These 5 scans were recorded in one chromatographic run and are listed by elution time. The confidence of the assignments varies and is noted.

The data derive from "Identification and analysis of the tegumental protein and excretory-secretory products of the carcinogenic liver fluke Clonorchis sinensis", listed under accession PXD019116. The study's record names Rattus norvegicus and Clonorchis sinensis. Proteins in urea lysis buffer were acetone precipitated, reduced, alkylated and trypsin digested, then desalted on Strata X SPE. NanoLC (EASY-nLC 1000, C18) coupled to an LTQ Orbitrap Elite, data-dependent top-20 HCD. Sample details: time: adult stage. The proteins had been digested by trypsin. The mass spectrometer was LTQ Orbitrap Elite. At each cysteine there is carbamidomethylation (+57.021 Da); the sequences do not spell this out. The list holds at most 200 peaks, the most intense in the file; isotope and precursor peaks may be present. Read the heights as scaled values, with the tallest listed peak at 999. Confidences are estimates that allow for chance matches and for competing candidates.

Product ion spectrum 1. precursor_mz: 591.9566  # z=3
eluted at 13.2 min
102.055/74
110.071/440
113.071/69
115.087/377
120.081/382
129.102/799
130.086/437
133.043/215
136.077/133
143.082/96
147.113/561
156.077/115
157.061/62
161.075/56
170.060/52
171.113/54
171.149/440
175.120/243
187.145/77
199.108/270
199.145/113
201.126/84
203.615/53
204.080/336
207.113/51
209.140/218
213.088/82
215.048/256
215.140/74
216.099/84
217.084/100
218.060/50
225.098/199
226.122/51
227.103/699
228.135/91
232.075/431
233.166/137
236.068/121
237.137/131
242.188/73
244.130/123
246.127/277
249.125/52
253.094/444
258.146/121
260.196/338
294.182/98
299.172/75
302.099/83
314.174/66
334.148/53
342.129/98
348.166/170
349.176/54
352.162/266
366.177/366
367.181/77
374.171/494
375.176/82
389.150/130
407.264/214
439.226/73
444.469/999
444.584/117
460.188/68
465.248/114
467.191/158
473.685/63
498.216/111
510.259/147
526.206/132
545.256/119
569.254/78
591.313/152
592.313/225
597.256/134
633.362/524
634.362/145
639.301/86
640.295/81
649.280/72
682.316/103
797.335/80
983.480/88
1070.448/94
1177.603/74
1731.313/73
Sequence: ACLDHVDKSDPEFLK
Chance of being right: 99%
PTMs: only the fixed ones; Matched intensity: 44%
Annotated peaks: Imm-E 102.06 | Imm-H 110.07 | Imm-F 120.08 | y1-H2O 129.10 | y1-NH3 130.09 | Imm-C(cam) 133.04 | y1 147.11 | a2 204.08 | b2 232.08 | y2-H2O 242.19 | y2 260.20 | internal DPE 342.13 | internal DHV 352.16 | y6-NH3++ 366.18 | internal PEF 374.17 | internal PEF 13C 375.18 | internal CLD 389.15 | y3 407.26 | b4 460.19 | internal LDHV 465.25 | internal DHVD 467.19 | internal CLDH 526.21 | a5 569.25 | b5 597.26 | y5 633.36 | y5 13C 634.36 | y10 1177.60

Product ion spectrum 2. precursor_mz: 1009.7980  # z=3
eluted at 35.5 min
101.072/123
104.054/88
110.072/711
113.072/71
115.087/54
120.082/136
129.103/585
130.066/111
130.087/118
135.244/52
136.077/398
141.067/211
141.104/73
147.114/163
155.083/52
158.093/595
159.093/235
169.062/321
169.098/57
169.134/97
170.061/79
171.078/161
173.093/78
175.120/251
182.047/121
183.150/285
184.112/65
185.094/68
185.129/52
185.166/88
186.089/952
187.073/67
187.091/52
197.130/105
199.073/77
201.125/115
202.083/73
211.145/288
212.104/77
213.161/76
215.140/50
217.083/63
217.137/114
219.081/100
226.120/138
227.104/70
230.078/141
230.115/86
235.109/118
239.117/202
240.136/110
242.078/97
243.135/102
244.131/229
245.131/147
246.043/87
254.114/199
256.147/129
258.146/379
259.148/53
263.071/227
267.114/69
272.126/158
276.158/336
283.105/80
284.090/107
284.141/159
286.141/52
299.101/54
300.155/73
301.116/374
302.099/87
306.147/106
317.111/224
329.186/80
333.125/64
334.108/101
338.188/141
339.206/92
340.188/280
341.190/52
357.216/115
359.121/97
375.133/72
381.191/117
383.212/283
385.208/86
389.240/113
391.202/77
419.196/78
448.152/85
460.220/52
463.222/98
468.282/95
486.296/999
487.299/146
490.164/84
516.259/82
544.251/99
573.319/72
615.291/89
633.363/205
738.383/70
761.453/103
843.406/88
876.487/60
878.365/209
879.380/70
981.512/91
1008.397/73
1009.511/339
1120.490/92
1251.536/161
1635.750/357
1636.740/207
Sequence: NADM(ox)SNDMQDDAVHTAAYALDKFPLEK selected as M+1
Chance of being right: 50%
Competing matches: NADMSNDM(ox)QDDAVHTAAYALDKFPLEK selected as M+1 (confidence 25%); NADM(ox)SN(deam)DMQDDAVHTAAYALDKFPLEK (confidence 15%)
Source protein: Dynein light chain (CLF_108369, G7YRK2)
Annotated peaks (top candidate): Imm-Q 101.07 | Imm-M 104.05 | Imm-H 110.07 | Imm-F 120.08 | y1-H2O 129.10 | y2-NH3++ 130.07 | y1-NH3 130.09 | Imm-Y 136.08 | y1 147.11 | a2 158.09 | b2-NH3 169.06 | b2 186.09 | b2 13C 187.09 | internal TAA-H2O 226.12 | internal TAA 244.13 | y2-H2O 258.15 | y2-H2O 13C 259.15 | y2 276.16 | b3-H2O 283.11 | b3-NH3 284.09 | internal DAV 286.14 | internal SND-H2O 299.10 | internal ALD 300.16 | b3 301.12 | internal DDA 302.10 | internal AAY 306.15 | internal SND 317.11 | internal ADM(ox) 334.11 | internal PLE 340.19 | internal PLE 13C 341.19 | internal LDK 357.22 | internal QDD 359.12 | internal DMQ 375.13 | internal HTAA 381.19 | y3 389.24 | internal DKF 391.20 | b4 448.15 | internal YALD 463.22 | y4-H2O 468.28 | y4 486.30 | y4 13C 487.30 | internal DMQD 490.16 | y5 633.36 | y6 761.45 | y7 876.49

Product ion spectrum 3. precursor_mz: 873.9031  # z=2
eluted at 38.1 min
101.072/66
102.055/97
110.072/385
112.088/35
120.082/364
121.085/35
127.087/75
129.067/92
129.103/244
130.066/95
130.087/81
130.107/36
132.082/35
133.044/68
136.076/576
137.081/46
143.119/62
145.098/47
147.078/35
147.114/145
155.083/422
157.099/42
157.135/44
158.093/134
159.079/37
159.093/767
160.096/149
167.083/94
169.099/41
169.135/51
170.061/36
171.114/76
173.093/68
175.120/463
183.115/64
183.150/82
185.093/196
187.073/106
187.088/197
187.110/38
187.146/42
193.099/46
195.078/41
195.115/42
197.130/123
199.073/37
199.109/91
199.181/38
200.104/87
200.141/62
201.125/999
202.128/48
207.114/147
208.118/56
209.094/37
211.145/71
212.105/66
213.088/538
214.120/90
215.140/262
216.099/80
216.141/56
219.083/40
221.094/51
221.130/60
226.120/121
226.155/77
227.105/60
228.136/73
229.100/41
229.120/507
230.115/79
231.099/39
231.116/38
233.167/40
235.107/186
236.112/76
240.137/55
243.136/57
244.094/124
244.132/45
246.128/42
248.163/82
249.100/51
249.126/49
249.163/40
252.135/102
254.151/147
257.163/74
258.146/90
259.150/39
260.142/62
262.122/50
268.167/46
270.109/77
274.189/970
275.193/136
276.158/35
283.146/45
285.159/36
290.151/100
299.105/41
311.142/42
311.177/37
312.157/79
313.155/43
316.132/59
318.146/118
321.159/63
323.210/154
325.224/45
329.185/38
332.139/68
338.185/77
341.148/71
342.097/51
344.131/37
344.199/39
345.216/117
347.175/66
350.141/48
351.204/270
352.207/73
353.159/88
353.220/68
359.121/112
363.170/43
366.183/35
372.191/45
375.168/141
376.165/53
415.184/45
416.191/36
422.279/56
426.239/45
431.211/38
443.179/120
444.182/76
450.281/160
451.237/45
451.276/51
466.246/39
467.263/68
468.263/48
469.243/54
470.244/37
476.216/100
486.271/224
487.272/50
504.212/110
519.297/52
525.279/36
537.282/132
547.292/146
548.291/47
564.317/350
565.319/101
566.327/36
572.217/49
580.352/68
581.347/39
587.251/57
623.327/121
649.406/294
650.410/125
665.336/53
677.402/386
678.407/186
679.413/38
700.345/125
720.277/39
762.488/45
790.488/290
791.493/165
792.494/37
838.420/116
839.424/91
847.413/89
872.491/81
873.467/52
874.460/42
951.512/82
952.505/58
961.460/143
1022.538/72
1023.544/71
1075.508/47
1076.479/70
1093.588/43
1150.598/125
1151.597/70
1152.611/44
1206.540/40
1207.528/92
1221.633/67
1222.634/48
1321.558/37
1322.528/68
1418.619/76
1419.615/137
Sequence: DLVPDMN(deam)NFYAQYR
Chance of being right: 95%
PTMs: deamidation on N7; Matched intensity: 21%; Source protein: succinate dehydrogenase (CLF_109908, G7YJX9)
Annotated peaks: Imm-Q 101.07 | Imm-R-NH3 112.09 | Imm-F 120.08 | Imm-F 13C 121.09 | Imm-Y 136.08 | Imm-Y 13C 137.08 | y1-NH3 158.09 | y1 175.12 | a2 201.13 | a2 13C 202.13 | b2 229.12 | internal VPD 312.16 | y2-NH3 321.16 | y2 338.19 | internal PDM 344.13 | internal YAQ 363.17 | y3 466.25 | y4 537.28 | y5 700.35 | y6 847.41 | y7 961.46 | y8 1076.48 | y9 1207.53 | y11 1419.62

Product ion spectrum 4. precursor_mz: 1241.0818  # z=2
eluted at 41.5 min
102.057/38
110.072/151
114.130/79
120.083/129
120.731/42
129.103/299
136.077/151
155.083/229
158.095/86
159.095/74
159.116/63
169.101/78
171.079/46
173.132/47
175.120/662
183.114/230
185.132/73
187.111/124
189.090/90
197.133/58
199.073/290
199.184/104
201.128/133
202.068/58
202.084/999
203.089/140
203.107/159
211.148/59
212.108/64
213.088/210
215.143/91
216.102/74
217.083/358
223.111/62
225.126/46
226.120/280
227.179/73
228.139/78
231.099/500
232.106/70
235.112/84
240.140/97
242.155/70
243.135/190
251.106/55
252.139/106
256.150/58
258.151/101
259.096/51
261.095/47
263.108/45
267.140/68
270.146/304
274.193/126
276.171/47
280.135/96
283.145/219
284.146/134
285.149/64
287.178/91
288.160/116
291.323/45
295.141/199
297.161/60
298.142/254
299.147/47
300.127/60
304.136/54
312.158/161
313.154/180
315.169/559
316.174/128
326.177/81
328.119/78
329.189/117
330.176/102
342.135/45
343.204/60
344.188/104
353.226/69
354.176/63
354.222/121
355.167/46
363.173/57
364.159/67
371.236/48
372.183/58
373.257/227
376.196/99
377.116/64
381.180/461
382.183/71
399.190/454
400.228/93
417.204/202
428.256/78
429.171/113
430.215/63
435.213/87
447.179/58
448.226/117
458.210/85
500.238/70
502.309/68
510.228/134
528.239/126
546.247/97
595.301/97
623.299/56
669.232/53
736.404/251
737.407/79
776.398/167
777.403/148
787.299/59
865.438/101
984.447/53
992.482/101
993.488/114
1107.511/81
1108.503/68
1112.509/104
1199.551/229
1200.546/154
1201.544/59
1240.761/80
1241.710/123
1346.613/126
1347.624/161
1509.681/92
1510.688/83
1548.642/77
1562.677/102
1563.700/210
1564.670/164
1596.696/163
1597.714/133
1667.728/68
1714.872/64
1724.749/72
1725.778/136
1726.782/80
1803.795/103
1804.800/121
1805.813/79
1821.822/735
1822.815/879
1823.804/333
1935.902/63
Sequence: ESVTELPGASYFSSCESFEVVR selected as M+1
Chance of being right: 99%
PTMs: only the fixed ones; Matched intensity: 39%
Annotated peaks: a1 102.06 | Imm-F 120.08 | Imm-Y 136.08 | y1-NH3 158.10 | y1 175.12 | a2 189.09 | b2-H2O 199.07 | b2 217.08 | internal PGA 226.12 | y2 274.19 | a3 288.16 | b3-H2O 298.14 | b3-H2O 13C 299.15 | internal PGAS 313.15 | y3 373.26 | internal SCE 377.12 | b4-H2O 399.19 | b4 417.20 | y4 502.31 | b5-H2O 528.24 | b5 546.25 | y6 736.40 | y6 13C 737.41 | y7 865.44 | y9 1112.51 | y10 1199.55 | y10 13C 1200.55 | y10 13C2 1201.54 | y11 1346.61 | y11 13C 1347.62 | y12 1509.68 | y12 13C 1510.69 | y13 1596.70 | y14 1667.73 | y15 1724.75 | y16-H2O 1803.80 | y16-H2O 13C 1804.80 | y16-H2O 13C2 1805.81 | y16 1821.82 | y16 13C 1822.82 | y16 13C2 1823.80

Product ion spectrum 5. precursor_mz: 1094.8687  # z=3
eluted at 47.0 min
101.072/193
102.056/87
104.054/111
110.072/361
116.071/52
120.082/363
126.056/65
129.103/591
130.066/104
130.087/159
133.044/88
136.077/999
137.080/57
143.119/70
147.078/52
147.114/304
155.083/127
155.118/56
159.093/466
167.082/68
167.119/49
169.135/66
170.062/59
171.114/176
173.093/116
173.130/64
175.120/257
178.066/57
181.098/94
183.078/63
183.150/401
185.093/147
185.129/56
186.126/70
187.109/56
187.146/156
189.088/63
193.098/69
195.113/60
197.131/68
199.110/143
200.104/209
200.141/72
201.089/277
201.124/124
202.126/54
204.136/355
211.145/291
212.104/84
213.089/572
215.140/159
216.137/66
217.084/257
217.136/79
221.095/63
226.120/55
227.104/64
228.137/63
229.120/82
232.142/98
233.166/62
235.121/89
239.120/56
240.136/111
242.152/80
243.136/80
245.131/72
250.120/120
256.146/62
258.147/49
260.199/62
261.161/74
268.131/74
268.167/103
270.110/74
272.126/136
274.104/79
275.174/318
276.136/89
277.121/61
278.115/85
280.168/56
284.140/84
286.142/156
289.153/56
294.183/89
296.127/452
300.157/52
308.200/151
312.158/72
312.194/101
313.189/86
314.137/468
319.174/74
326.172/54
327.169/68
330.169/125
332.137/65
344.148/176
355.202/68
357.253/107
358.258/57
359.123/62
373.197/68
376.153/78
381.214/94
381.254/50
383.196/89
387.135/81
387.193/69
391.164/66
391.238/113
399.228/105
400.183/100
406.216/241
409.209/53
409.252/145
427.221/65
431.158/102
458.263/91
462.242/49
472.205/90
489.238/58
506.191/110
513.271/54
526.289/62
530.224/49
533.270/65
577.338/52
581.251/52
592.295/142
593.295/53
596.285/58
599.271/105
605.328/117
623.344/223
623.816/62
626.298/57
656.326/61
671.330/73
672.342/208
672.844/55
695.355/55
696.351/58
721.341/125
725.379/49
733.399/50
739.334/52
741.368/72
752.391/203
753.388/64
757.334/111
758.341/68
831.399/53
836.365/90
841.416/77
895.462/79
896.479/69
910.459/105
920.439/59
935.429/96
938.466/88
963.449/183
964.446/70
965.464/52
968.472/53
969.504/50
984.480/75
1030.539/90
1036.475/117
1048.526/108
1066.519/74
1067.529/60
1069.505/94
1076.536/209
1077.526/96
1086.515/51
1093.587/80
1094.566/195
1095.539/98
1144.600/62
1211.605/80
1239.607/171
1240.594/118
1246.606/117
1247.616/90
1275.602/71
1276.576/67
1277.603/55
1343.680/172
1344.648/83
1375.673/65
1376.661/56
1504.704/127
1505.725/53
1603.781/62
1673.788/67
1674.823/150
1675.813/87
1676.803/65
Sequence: KSELFQDDLYPDTIGDTPPLTVDEWMAGK selected as M+1
Chance of being right: 99%
PTMs: none; Matched intensity: 43%
Annotated peaks: Imm-Q 101.07 | Imm-E 102.06 | Imm-M 104.05 | Imm-F 120.08 | y1-H2O 129.10 | y1-NH3 130.09 | Imm-Y 136.08 | Imm-Y 13C 137.08 | y1 147.11 | Imm-W 159.09 | b3++ 173.09 | y2-H2O 186.13 | y2-NH3 187.11 | b2-NH3 199.11 | y2 204.14 | b2 216.14 | y3-NH3 258.15 | internal GDT 274.10 | y3 275.17 | internal IGD 286.14 | internal PLT-H2O 294.18 | internal PDT-H2O 296.13 | internal PPL 308.20 | internal SEL-H2O 312.16 | internal PLT 312.19 | internal PDT 314.14 | b3-H2O 327.17 | internal SEL 330.17 | internal DDL 344.15 | internal QDD 359.12 | internal YPD 376.15 | internal DTIG 387.19 | internal FQD 391.16 | y4 406.22 | internal PDTI 427.22 | internal DEW 431.16 | b4 458.26 | internal QDDL 472.21 | internal DLYP 489.24 | internal FQDD 506.19 | internal PLTVD 526.29 | a5 577.34 | y5 592.30 | y5 13C 593.30 | internal PDTIGD 599.27 | b5 605.33 | internal PPLTVD 623.34 | y11++ 623.82 | y12++ 672.34 | y12++ 13C 672.84 | y6 721.34 | b6 733.40 | b7-NH3 831.40 | y7 836.37 | y8 935.43 | b8 963.45 | b8 13C 964.45 | y9 1036.48 | b9 1076.54 | a10 1211.61 | b10 1239.61 | y12 1343.68